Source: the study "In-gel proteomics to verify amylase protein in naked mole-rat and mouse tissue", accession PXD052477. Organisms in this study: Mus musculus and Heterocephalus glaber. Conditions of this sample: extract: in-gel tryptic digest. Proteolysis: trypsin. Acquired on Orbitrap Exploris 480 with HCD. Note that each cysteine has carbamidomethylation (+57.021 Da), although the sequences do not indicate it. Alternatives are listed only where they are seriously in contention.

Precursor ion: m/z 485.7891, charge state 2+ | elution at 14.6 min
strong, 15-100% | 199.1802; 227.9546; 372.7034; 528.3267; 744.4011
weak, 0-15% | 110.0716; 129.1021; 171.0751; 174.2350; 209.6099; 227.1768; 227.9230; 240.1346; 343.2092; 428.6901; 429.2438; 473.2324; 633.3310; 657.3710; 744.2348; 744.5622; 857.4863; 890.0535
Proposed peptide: LISEGKAPR
Confidence: high
Alternative assignments: none found
Modifications: none
Formula: C42H75N13O13
Monoisotopic mass: 969.5607 Da
Explained intensity: 66%
Backbone bonds with an ion: 5 of 8
Precursor neutral mass: 969.564 Da
Fragment annotation: 343.2092 y3 | 528.3267 y5 | 657.3710 y6 | 744.4011 y7 | 372.7034 y7^2+ | 857.4863 y8 | 429.2438 y8^2+ | 227.1768 b2 | 199.1802 a2